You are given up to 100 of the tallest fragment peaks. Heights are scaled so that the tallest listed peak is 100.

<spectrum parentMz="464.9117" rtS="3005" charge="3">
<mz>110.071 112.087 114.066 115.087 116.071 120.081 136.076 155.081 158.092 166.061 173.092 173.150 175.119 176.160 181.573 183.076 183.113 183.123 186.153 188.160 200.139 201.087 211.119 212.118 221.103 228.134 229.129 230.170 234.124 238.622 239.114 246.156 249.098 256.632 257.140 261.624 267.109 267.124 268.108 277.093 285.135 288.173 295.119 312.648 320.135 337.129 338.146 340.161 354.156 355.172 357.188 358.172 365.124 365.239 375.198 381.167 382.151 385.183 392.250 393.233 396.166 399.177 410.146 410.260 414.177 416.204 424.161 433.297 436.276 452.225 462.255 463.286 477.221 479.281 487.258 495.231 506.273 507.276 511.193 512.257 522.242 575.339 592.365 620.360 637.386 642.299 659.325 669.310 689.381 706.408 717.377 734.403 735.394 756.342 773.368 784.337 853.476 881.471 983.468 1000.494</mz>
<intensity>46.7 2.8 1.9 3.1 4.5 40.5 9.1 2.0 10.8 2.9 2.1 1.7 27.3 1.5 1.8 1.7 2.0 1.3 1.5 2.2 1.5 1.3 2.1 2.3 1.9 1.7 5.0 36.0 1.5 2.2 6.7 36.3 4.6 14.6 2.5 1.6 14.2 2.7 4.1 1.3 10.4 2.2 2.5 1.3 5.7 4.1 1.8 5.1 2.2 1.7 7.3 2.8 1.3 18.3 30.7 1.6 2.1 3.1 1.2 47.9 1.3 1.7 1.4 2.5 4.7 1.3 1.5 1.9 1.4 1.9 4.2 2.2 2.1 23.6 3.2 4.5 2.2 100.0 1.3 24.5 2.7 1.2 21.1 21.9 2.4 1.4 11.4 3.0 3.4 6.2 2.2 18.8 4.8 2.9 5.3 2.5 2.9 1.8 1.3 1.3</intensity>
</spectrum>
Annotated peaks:
110.071: imm H
112.087: imm R-NH3
120.081: imm F
136.076: imm Y
158.092: y1-NH3
173.092: int. EA-CO
175.119: y1
183.076: int. EA-H2O
200.139: int. NL-CO
201.087: int. EA
228.134: int. NL
229.129: y2-NH3
230.170: intact tag
239.114: int. HE-CO
246.156: y2
249.098: int. HE-H2O
256.632: y4^2+
257.140: int. FH-CO
267.109: int. HE
285.135: int. FH
320.135: int. HEA-H2O
338.146: int. HEA
357.188: y3-H2O
358.172: y3-NH3
365.239: a1
375.198: y3
393.233: b1
396.166: int. FHE-H2O
399.177: int. NFH
414.177: int. FHE
479.281: a2
495.231: y4-NH3
507.276: b2
512.257: y4
592.365: a3
620.360: b3
642.299: y5-NH3
659.325: y5
706.408: a4
717.377: b4-NH3
734.403: b4
756.342: y6-NH3
773.368: y6
853.476: a5
881.471: b5
983.468: y8-NH3
1000.494: y8
Top hit: (tmt)-YNLNFHEAR
Chance of being right: 0.99
Also possible: none
Molecular formula: C60[13C]4H94N17[15N]O17 | Calculated monoisotopic mass: 1391.7149 Da | Precursor mass error: -1.2 ppm | Explained intensity: 84% | Cleavages seen: 8 of 8 | Source protein: Hyaluronan and proteoglycan link protein 1 (Hapln1, Q9QUP5) | Location: 172-180 | Neutral mass: 1391.713 Da | Residues whose order the peaks leave open: none

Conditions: The sample analysed here came from Mus musculus. The sample: strain: C57BL/6J background; material: hippocampus; time: postnatal day 20; extract: total proteome (phospho-enrichment flow-through), high-pH reversed-phase fraction; tmt mix: 5 control and 5 Ndr1/2 double knockout hippocampi; fraction: high-pH fraction 4. Proteins were cut into peptides with trypsin. Which instrument and fragmentation? Orbitrap Eclipse and HCD.